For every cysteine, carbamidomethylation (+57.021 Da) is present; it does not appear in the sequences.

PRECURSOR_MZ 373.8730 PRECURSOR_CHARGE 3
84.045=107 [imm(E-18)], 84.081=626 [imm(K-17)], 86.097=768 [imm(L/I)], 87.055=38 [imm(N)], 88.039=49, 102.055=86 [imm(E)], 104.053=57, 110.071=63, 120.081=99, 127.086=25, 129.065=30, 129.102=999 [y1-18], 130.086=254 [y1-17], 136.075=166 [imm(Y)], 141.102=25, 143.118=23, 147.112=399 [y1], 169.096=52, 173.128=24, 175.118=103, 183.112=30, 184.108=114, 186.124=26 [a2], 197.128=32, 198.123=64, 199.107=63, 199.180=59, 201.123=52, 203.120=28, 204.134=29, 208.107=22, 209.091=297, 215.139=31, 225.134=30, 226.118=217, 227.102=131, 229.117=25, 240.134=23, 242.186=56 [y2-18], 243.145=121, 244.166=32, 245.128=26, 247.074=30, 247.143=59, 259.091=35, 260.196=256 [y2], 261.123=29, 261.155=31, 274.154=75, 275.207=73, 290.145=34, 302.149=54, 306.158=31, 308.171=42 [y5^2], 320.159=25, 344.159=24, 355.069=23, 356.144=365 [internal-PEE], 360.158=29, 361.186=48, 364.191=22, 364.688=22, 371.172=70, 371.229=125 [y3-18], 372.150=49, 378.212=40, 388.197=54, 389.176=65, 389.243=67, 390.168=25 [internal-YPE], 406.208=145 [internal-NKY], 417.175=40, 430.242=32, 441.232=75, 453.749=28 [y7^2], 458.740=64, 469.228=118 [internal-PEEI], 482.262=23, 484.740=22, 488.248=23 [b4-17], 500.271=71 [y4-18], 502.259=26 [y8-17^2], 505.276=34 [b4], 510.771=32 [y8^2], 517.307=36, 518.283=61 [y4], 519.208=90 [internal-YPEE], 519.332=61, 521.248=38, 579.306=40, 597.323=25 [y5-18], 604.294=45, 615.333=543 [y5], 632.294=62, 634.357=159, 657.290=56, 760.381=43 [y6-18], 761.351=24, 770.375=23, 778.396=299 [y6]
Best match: VNKYPEEIK 0.99
Elemental formula: C51H82N12O16 | Theoretical neutral mass: 1118.5972 Da | Share of listed intensity explained: 61% | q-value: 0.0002 | Protein: ATPeF0D (MEDL_6716, A0A8S3Q7P2) | Residues: 42-50 | Taxon: Mytilus edulis | Order not fixed by the main ion series: none

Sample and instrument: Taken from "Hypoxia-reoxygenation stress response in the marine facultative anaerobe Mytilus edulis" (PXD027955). The biological material was derived from Mytilus edulis. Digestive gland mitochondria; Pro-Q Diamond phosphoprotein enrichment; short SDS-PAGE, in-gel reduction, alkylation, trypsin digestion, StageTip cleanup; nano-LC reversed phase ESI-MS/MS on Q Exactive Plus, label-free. Sample conditions: material: digestive gland mitochondria; extract: phosphoprotein enrichment; treatment: hypoxia-reoxygenation (10 min anoxia, 15 min reoxygenation). Proteolytic enzyme: trypsin.